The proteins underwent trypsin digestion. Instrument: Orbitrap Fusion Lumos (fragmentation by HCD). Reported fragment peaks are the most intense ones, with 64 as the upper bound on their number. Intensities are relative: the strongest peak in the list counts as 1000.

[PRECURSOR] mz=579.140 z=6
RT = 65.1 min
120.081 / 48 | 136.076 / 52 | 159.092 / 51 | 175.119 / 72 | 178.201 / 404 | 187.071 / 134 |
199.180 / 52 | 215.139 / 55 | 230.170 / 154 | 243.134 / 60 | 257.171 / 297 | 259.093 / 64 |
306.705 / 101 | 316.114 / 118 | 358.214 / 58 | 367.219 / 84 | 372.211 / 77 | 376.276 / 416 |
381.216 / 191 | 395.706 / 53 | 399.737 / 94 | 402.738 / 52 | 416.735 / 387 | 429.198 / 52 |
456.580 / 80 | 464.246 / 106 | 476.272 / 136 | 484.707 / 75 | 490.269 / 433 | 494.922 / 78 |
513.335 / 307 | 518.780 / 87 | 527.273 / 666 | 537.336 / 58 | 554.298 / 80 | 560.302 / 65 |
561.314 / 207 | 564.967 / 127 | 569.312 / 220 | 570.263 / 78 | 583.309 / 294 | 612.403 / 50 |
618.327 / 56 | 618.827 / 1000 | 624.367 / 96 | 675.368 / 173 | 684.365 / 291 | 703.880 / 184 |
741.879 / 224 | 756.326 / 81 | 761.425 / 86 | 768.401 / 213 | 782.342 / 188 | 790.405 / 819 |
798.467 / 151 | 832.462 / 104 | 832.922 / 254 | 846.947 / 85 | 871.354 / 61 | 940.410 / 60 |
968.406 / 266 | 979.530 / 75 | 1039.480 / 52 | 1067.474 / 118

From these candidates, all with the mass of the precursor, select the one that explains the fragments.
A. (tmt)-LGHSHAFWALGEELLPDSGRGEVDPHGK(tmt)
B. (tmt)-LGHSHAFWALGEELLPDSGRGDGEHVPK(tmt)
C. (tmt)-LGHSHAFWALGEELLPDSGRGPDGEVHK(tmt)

C - (tmt)-LGHSHAFWALGEELLPDSGRGPDGEVHK(tmt). Match counts for b and y ions: 23 for A, 23 for B and 29 for C.

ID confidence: almost certain
Annotated peaks:
120.081,imm. F
159.092,imm. W
187.071,int(GE)
215.139,int(EL-CO)
230.170,tag ion
243.134,int(EL)
257.171,y2^2
259.093,int(EE)
306.705,y3^2
316.114,int(GEE)
372.211,b5-H2O^2
376.276,y1
381.216,b5^2
399.737,y5^2
416.735,b6^2
429.198,int(LGEE)
456.580,y11^3
490.269,b7^2
494.922,y12^3
513.335,y2
527.273,y13^3
537.336,b3
564.967,y14^3
570.263,int(PDSGRG)
583.309,b8^2
612.403,y3
618.827,b9^2
624.367,b4
675.368,b10^2
684.365,y11^2
703.880,b11^2
741.879,y12^2
761.425,b5
768.401,b12^2
790.405,y13^2
798.467,y5
832.462,b6
832.922,b13^2
846.947,y14^2
979.530,b7